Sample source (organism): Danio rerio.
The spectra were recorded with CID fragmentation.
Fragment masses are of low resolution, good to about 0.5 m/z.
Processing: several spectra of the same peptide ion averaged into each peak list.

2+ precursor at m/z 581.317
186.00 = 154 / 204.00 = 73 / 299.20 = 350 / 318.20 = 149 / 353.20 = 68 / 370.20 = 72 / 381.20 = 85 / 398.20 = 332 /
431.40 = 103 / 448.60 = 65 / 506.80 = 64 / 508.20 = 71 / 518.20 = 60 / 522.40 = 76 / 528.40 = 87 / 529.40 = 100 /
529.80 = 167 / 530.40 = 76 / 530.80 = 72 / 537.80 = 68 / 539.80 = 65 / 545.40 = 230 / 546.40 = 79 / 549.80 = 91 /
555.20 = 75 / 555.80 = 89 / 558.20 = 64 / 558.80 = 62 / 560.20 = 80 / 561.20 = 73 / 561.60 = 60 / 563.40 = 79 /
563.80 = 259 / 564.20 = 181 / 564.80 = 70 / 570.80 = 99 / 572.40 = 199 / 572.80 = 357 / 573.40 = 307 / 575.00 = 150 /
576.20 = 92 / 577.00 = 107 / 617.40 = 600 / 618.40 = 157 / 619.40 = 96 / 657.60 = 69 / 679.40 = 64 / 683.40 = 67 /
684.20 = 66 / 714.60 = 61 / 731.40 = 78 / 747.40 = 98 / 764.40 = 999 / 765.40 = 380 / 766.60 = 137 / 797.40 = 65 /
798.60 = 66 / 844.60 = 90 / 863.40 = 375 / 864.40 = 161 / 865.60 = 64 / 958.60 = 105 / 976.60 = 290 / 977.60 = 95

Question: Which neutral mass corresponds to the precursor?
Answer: The neutral mass is 1160.619 Da, from (m/z − 1.00728) × 2.

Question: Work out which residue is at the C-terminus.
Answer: Lysine, written K.

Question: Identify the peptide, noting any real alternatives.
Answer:
* GQLVFGELNGK | 0.99

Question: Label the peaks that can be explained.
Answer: 186.00 (b2), 204.00 (y2), 299.20 (b3), 318.20 (y3), 370.20 (a4), 381.20 (b4-17), 398.20 (b4), 431.40 (y4), 528.40 (b5-17), 545.40 (b5), 546.40 (b5 M+1), 560.20 (y5), 572.80 (precursor-18^2+), 617.40 (y6), 618.40 (y6 M+1), 731.40 (b7), 747.40 (y7-17), 764.40 (y7), 765.40 (y7 M+1), 844.60 (b8), 863.40 (y8), 864.40 (y8 M+1), 958.60 (b9), 976.60 (y9), 977.60 (y9 M+1)

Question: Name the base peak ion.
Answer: mz=764.40; ion=y7; description=the last 7 residues (FGELNGK), charge 1+

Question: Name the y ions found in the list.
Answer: y2, y3, y4, y5, y6, y7, y8 and y9.